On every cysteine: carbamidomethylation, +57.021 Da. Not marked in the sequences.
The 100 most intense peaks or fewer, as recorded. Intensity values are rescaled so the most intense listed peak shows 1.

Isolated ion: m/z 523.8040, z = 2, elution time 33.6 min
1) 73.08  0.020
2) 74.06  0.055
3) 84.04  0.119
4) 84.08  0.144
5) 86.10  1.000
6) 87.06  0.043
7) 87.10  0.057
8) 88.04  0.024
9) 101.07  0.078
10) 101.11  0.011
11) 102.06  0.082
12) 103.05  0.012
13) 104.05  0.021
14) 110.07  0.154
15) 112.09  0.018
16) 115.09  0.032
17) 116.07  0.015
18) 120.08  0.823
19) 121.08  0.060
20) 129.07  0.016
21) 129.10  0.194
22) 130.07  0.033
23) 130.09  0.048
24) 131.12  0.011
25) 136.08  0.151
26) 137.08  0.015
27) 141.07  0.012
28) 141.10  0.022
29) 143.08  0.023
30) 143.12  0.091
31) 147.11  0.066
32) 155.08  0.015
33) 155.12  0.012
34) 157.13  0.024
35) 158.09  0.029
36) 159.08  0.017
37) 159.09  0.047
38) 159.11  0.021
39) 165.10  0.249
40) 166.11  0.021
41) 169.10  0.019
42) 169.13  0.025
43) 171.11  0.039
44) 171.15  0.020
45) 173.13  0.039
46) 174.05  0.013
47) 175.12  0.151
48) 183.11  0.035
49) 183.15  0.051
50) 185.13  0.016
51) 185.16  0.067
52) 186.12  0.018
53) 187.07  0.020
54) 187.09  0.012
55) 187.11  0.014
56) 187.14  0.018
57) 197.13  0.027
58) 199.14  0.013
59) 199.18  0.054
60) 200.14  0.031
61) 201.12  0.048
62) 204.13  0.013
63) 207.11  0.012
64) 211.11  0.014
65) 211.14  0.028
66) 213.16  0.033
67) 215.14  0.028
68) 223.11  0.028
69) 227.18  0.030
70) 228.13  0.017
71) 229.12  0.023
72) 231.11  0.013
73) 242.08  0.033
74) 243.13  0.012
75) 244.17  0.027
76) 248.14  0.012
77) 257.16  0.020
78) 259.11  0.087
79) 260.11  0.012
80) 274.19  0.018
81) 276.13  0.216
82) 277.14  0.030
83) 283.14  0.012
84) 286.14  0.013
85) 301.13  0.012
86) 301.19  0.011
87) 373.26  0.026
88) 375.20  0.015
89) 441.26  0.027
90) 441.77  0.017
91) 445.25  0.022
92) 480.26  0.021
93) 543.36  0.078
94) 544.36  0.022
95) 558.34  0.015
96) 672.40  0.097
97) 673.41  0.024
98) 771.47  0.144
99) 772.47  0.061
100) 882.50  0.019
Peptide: FQVEGIVVR
Match probability: 99%
Molecular formula: C48H79N13O13 | Explained intensity: 64% | Bonds covered: 6 of 8 | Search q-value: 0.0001 | Observed mass: 1045.593 Da
Fragment matches:
86.10  imm(L/I)
120.08  imm(F)
276.13  b(2)
175.12  y(1)
771.47  y(7)
84.04  imm(E-18)
672.40  y(6)
143.12  internal GI-28
259.11  b(2)-17
102.06  imm(E)
101.07  imm(Q)
543.36  y(5)
185.16  internal IV-28
772.47  y(7) M+1
121.08  imm(F) M+1
87.10  imm(L/I) M+1
201.12  internal VE-28
171.11  internal GI
213.16  internal IV
200.14  internal QV-28
277.14  b(2) M+1
158.09  y(1)-17
441.26  y(8)-18^2+
373.26  y(3)
673.41  y(6) M+1
229.12  internal VE
544.36  y(5) M+1
171.15  internal VV-28
257.16  y(2)-17
187.07  internal EG
882.50  y(8)-17
274.19  y(2)
112.09  imm(R-17)
228.13  internal QV
441.77  y(8)-18^2+ M+1
159.08  internal EG-28
375.20  b(3)
211.11  internal VE-18
286.14  internal VEG
199.14  internal VV
260.11  b(2)-17 M+1
248.14  a(2)

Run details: In terms of species, the sample is from Aliivibrio salmonicida LFI1238. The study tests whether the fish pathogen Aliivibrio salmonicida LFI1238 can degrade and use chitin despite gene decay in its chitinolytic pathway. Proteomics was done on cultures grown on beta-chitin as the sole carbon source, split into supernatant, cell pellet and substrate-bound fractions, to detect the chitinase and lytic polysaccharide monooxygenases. The enzyme used for digestion was trypsin. Which instrument and fragmentation? Q Exactive and HCD.